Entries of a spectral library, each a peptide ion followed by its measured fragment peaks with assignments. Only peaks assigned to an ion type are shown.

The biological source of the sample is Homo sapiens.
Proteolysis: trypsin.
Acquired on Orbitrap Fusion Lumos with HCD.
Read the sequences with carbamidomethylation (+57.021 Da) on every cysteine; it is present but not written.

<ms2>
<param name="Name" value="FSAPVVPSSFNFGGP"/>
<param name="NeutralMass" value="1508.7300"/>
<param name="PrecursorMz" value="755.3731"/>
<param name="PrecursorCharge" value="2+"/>
<MZ>116.071 120.081 173.092 217.097 230.114 262.119 288.135 296.197 355.197 367.234 403.197 474.270 484.258 491.227 502.267 533.237 573.340 583.327 601.334 680.304 794.349 891.399 892.389 909.412 1008.480 1204.603</MZ>
<intensity>35 21 29 14 9 9 12 20 6 8 6 7 21 8 17 19 9 16 10 15 10 6 10 100 7 6</intensity>
<assignment>"y_1" "Imm-F" "y_2" "b_2-H2O" "y_3" "internal FGG" "b_3-H2O" "internal PVV" "internal SAPV" "internal APVV" "b_4" "a_5" "b_5-H2O" "y_5" "b_5" "internal PSSFN" "a_6" "b_6-H2O" "b_6" "internal PSSFNF" "y_8-H2O" "y_9-H2O" "y_9-NH3" "y_9" "y_10" "y_12"</assignment>
</ms2>
Estimated confidence: very strong

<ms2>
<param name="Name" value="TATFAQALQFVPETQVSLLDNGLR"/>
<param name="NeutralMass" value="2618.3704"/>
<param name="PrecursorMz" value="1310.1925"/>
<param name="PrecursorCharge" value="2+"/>
<MZ>120.080 175.119 200.102 242.149 249.123 256.129 271.139 274.139 313.187 345.224 347.171 403.196 418.208 448.218 459.267 474.234 492.243 557.269 574.295 602.292 620.301 673.328 687.378 691.340 786.413 800.460 804.423 887.492 914.465 932.482 986.561 1061.538 1079.549 1114.618 1161.598 1178.618 1179.612 1215.668 1326.699 1344.710 1423.748 1424.742 1441.762 1523.815 1540.829 1687.898 1797.941 1798.940 1815.957 1929.045 1930.043</MZ>
<intensity>3 2 2 1 2 3 2 1 2 2 3 5 2 3 20 5 3 3 4 4 3 7 5 9 6 3 6 7 3 3 3 3 7 4 2 2 2 6 1 2 3 4 100 2 20 18 2 5 11 4 9</intensity>
<assignment>"Imm-F" "y_1" "internal AQ" "internal LQ" "internal TF" "b_3-H2O" "internal AQA" "b_3" "internal QAL" "y_3" "internal FAQ" "b_4-H2O" "internal FAQA" "internal TFAQ" "y_4" "b_5-H2O" "b_5" "y_5-NH3" "y_5" "b_6-H2O" "b_6" "b_7-H2O" "y_6" "b_7" "b_8-H2O" "y_7" "b_8" "y_8" "b_9-H2O" "b_9" "y_9" "b_10-H2O" "b_10" "y_10" "b_11-NH3" "b_11" "b_11 13C" "y_11" "y_12-H2O" "y_12" "y_13-H2O" "y_13-NH3" "y_13" "y_14-NH3" "y_14" "y_15" "y_16-H2O" "y_16-NH3" "y_16" "y_17" "y_17 13C"</assignment>
</ms2>
Estimated confidence: very strong

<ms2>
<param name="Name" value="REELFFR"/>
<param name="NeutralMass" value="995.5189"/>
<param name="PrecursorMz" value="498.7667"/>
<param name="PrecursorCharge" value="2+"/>
<MZ>112.087 120.080 157.108 158.092 175.118 267.149 269.124 286.151 295.144 305.160 322.187 387.198 398.166 415.193 452.229 489.761 490.253 511.250 528.277 582.340 647.351 658.320 675.346 693.368 711.382 794.419 805.388 822.414 840.424</MZ>
<intensity>5 21 5 9 37 2 3 5 1 15 4 3 2 11 3 6 100 3 15 15 10 7 38 2 15 22 4 31 30</intensity>
<assignment>"Imm-R-NH3" "Imm-F" "y_1-H2O" "y_1-NH3" "y_1" "internal FF-CO" "b_2-NH3" "b_2" "internal FF" "y_2-NH3" "y_2" "a_3" "b_3-NH3" "b_3" "y_3-NH3" "precursor-H2O(2+)" "precursor-NH3(2+)" "b_4-NH3" "b_4" "y_4" "a_5" "b_5-NH3" "b_5" "y_5-H2O" "y_5" "a_6" "b_6-NH3" "b_6" "y_6"</assignment>
</ms2>
Estimated confidence: very strong